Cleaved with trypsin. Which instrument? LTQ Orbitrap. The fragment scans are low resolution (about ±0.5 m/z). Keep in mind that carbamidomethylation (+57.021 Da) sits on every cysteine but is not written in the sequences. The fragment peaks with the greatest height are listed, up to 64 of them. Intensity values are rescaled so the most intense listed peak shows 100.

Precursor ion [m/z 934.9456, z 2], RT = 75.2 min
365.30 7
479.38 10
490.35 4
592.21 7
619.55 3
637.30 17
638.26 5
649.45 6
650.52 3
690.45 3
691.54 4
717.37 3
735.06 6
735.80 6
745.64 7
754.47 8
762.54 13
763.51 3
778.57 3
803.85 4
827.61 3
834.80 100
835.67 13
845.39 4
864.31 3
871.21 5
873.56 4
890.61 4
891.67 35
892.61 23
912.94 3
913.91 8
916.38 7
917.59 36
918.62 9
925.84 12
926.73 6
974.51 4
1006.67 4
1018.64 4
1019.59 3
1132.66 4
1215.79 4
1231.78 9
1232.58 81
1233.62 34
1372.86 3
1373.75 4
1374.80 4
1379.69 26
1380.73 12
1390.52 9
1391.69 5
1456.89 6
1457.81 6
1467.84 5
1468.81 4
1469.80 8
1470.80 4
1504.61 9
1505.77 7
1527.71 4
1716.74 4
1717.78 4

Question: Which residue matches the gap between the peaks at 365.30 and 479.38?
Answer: The distance between the peaks is 114.08, which fits the residue mass of asparagine (N), 114.04.

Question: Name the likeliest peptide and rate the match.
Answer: FDVQFPENNWINPDK[Label:13C(6)]
Assignment confidence: near certain

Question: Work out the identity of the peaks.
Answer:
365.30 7 y(3)
479.38 10 y(4)
490.35 4 b(4)
592.21 7 y(5)
619.55 3 ?
637.30 17 b(5)
638.26 5 b(5) M+1
649.45 6 ?
650.52 3 ?
690.45 3 y(11)^2
691.54 4 ?
717.37 3 b(6)-NH3
735.06 6 ?
735.80 6 ?
745.64 7 ?
754.47 8 y(12)^2
762.54 13 ?
763.51 3 ?
778.57 3 y(6)
803.85 4 ?
827.61 3 ?
834.80 100 ?
835.67 13 ?
845.39 4 b(7)-H2O
864.31 3 ?
871.21 5 ?
873.56 4 ?
890.61 4 ?
891.67 35 ?
892.61 23 ?
912.94 3 ?
913.91 8 ?
916.38 7 ?
917.59 36 ?
918.62 9 ?
925.84 12 precursor-H2O^2
926.73 6 ?
974.51 4 ?
1006.67 4 y(8)
1018.64 4 ?
1019.59 3 ?
1132.66 4 ?
1215.79 4 ?
1231.78 9 ?
1232.58 81 y(10)
1233.62 34 y(10) M+1
1372.86 3 ?
1373.75 4 b(11)-NH3
1374.80 4 b(11)-NH3 M+1
1379.69 26 y(11)
1380.73 12 y(11) M+1
1390.52 9 b(11)
1391.69 5 b(11) M+1
1456.89 6 ?
1457.81 6 ?
1467.84 5 ?
1468.81 4 ?
1469.80 8 ?
1470.80 4 ?
1504.61 9 b(12)
1505.77 7 b(12) M+1
1527.71 4 ?
1716.74 4 b(14)
1717.78 4 b(14) M+1

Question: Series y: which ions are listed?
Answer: y3, y4, y5, y6, y8, y10, y11 and y12.

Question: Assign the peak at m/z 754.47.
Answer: The ion at m/z 754.47 is y(12)^2, corresponding to the last 12 residues (QFPENNWINPDK), charge 2+.